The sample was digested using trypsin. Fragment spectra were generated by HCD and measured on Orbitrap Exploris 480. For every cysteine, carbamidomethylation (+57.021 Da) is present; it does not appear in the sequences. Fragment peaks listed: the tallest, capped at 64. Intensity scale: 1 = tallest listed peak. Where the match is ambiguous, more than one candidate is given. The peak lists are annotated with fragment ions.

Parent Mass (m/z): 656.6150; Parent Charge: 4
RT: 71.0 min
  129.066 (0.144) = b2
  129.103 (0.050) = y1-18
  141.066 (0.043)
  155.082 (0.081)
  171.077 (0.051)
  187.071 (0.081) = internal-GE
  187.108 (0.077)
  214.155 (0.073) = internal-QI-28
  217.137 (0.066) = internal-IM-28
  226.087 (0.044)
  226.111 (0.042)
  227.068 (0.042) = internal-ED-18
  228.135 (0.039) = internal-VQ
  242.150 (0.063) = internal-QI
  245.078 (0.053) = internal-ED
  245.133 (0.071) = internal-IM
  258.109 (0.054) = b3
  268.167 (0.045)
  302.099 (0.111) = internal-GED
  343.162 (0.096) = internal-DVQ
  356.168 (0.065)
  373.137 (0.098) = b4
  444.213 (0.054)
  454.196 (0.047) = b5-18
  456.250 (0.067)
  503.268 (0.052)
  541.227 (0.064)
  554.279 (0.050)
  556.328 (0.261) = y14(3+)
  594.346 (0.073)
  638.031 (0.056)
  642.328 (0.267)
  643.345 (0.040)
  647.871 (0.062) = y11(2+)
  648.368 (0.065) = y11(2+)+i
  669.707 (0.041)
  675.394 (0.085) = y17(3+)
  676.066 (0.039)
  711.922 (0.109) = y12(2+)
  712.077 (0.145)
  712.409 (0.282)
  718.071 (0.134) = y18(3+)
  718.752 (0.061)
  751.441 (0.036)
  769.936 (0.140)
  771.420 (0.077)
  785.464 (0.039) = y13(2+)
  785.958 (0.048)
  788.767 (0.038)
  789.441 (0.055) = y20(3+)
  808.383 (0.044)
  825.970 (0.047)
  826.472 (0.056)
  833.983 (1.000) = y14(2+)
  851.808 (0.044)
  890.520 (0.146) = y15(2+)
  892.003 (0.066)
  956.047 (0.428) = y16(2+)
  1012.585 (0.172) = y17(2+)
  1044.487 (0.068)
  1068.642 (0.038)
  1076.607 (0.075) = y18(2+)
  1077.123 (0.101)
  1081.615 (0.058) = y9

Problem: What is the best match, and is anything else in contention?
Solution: AGEDVQIMIPFKGRPPPTVTWRK, 99%

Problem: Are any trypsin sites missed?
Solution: It contains 2, located after K12 and R22.